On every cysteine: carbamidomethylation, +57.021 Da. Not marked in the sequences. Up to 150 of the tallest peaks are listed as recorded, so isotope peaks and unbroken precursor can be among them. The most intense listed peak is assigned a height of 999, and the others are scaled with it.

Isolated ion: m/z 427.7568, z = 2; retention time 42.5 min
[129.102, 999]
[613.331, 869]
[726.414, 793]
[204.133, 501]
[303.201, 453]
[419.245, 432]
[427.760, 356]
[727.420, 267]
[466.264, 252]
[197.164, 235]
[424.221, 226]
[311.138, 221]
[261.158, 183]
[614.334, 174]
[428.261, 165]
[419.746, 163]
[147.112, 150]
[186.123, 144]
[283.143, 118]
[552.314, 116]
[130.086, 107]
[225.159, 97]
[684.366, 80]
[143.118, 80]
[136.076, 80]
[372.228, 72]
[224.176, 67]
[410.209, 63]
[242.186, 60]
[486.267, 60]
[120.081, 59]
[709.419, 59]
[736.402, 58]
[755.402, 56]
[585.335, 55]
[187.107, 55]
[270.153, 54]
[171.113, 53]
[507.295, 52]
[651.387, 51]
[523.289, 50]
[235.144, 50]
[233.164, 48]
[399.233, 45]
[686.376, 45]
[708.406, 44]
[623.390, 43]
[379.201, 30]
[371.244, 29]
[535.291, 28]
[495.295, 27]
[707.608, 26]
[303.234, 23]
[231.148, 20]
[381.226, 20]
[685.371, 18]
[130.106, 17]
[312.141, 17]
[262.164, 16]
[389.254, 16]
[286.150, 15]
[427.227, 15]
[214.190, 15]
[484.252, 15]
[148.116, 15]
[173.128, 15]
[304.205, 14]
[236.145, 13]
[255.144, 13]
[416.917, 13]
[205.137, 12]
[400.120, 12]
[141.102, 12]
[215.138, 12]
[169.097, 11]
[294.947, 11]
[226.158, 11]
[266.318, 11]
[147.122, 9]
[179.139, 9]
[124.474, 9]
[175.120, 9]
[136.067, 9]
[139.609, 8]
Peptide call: KLFYVGK
Reliability: 0.99
Runners-up: none
Modifications: none
Theoretical neutral mass: 853.5062 Da
Precursor error: -8.3 ppm
Explained intensity: 85%
Bonds covered: 6 of 6
Stretches of unproven order: none
Fragment matches: 147.112 (y1); 204.133 (y2); 303.201 (y3); 466.264 (y4); 613.331 (y5); 726.414 (y6); 242.186 (b2); 389.254 (b3); 552.314 (b4); 651.387 (b5); 708.406 (b6); 129.102 (y1-H2O); 130.086 (y1-NH3); 186.123 (y2-H2O); 187.107 (y2-NH3); 224.176 (b2-H2O); 225.159 (b2-NH3); 371.244 (b3-H2O); 372.228 (b3-NH3); 535.291 (b4-NH3); 214.190 (a2); 623.390 (a5); 419.245 (precursor-NH3^2+); 427.760 (precursor^2+); 233.164 (int LF-CO); 261.158 (int LF); 283.143 (int FY-CO); 311.138 (int FY); 410.209 (int FYV); 424.221 (int LFY); 523.289 (int LFYV); 120.081 (immonium F); 136.076 (immonium Y); 130.106 (y1-H2O M+1); 148.116 (y1 M+1); 205.137 (y2 M+1); 262.164 (int LF M+1); 304.205 (y3 M+1); 312.141 (int FY M+1); 419.746 (precursor-NH3^2+ M+1); 428.261 (precursor^2+ M+1); 614.334 (y5 M+1); 727.420 (y6 M+1)

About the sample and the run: Species sampled: Homo sapiens. Protease used: trypsin. For these spectra the fragmentation method was HCD.